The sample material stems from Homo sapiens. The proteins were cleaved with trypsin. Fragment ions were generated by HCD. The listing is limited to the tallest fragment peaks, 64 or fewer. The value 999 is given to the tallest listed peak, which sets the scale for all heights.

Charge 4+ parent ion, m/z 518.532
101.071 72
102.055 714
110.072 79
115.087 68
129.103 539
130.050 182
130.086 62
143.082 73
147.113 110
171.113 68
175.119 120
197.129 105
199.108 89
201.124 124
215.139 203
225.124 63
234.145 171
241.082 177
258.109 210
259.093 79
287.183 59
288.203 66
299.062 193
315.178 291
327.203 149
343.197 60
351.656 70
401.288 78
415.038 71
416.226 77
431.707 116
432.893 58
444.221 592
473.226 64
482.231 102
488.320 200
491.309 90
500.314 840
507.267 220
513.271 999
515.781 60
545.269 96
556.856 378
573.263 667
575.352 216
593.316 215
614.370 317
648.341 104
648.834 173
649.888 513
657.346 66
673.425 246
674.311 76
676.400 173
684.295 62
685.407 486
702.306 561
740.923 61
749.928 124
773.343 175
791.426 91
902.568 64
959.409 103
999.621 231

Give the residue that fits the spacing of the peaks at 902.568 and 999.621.
The residue matching the gap of 97.053 is proline (P), residue mass 97.053.

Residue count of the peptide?
It contains 19 residues.

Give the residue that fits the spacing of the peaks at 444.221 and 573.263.
A gap of 129.042 fits glutamate (E), residue mass 129.043.

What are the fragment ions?
147.113 -> y1+ +K | 234.145 -> y2+ +S | 673.425 -> y6+ | 902.568 -> y8+ +TK | 999.621 -> y9+ +P | 500.314 -> y9++ | 556.856 -> y10++ +L | 614.370 -> y11++ +D | 649.888 -> y12++ +A | 685.407 -> y13++ +A | 749.928 -> y14++ +E | 315.178 -> b3+ +RSA | 444.221 -> b4+ +E | 573.263 -> b5+ +E | 702.306 -> b6+ +E | 351.656 -> b6++ | 773.343 -> b7+ +A | 959.409 -> b9+ +AD | 129.103 -> y1-H2O+ | 130.086 -> y1-NH3+ | 491.309 -> y9-H2O++ | 676.400 -> y13-H2O++ | 740.923 -> y14-H2O++ | 684.295 -> b6-H2O+ | 287.183 -> a3+ | 416.226 -> a4+ | 545.269 -> a5+ | 674.311 -> a6+ | 115.087 -> internal AA-CO | 143.082 -> internal AA | 171.113 -> internal PT-CO | 199.108 -> internal PT | 201.124 -> internal IS | 241.082 -> internal EE-H2O | 258.109 -> internal AAD | 259.093 -> internal EE | 327.203 -> internal PTK | 102.055 -> imm(E)

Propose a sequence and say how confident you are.
RSAEEEAADLPTKPTKISK
Posterior probability: 99%
Likely interfering peptide: ELQHEKDTSSLLR, charge 3, m/z 519.27; its peaks: 175.119 -> y1+ | 288.203 -> y2+ | 401.288 -> y3+ | 488.320 -> y4+ | 575.352 -> y5+ | 791.426 -> y7+